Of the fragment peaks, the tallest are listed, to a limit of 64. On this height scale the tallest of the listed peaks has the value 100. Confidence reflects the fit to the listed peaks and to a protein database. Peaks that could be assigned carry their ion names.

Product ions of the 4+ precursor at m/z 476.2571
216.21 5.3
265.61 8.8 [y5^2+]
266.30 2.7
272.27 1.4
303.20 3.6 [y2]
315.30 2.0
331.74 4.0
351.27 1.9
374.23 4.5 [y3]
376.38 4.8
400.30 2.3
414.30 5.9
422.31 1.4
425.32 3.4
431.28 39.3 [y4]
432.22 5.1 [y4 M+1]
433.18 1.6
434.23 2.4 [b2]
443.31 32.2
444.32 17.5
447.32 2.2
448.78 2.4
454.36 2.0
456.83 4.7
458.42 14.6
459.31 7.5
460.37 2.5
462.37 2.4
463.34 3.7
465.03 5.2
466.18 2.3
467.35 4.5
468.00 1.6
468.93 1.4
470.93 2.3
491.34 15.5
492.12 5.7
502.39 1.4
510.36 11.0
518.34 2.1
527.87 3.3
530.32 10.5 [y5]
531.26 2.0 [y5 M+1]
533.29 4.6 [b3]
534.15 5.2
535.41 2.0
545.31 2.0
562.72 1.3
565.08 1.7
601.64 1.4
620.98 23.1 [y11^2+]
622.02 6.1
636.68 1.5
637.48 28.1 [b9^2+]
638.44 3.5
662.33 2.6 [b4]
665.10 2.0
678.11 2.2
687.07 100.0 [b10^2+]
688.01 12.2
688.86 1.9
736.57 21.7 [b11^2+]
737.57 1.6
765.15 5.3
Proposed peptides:
#1 (tmt)-GFVEPDHYVVVGAQR - confident, 99%
Mods: a TMT 6/10/11-plex tag on the N-terminus | Theoretical neutral mass: 1900.9998 Da | Mass error: -0.3 ppm | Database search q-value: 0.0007 | Source protein: Transferrin receptor protein 1 (TFRC, P02786)

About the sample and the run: Origin (species): Homo sapiens. Proteins were digested with trypsin. Fragmentation was carried out by CID, with Orbitrap Fusion as the instrument. Fragment tolerance: 0.5 m/z.